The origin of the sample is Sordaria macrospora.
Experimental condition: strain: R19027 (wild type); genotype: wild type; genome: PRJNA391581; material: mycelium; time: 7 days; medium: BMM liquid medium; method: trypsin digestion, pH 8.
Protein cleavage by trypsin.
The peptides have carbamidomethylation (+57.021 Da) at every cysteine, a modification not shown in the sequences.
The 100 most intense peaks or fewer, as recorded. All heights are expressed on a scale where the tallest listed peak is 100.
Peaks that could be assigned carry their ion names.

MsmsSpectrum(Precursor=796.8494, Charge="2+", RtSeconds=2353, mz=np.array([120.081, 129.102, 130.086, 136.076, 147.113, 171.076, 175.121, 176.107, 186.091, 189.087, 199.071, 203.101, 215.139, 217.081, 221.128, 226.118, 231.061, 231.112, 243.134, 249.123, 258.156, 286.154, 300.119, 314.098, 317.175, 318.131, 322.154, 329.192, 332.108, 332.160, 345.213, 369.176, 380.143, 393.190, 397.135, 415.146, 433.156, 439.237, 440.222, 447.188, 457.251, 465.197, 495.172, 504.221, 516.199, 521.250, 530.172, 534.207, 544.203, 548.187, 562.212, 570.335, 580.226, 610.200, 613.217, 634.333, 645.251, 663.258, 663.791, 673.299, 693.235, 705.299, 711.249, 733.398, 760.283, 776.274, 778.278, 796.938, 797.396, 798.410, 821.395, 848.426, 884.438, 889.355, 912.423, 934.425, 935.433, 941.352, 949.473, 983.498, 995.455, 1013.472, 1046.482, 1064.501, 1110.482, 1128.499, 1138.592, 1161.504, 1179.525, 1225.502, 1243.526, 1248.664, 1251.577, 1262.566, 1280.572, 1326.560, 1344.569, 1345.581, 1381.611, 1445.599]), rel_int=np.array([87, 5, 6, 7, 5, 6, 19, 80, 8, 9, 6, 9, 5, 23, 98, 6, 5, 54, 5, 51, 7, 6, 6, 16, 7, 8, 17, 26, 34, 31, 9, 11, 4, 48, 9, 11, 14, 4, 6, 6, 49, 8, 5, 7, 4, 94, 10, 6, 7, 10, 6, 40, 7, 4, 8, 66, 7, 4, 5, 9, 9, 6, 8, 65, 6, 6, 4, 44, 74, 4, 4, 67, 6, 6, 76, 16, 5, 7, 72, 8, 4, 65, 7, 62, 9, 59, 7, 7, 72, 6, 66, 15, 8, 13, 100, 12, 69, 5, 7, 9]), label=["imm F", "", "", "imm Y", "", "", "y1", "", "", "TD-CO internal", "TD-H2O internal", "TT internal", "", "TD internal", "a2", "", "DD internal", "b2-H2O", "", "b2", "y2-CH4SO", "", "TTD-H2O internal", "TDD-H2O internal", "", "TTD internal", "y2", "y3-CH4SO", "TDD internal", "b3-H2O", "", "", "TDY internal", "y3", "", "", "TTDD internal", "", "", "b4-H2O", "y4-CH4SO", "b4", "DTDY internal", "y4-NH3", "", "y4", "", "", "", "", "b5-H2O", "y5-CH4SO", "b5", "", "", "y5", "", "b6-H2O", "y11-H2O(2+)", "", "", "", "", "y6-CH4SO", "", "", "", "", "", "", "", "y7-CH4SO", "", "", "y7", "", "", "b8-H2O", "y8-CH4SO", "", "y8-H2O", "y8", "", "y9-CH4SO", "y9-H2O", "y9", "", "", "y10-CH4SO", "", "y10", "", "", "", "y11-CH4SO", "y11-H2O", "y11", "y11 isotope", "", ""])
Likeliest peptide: FTTDDTDYIQAM[Oxidation]R
Est. probability: 99%
Also possible: none
PTMs: oxidation on M12
Formula: C67H101N17O26S
Theoretical neutral mass: 1591.6824 Da
Error: +1.1 ppm
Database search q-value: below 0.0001
Species: Sordaria macrospora
Measured neutral mass: 1591.684 Da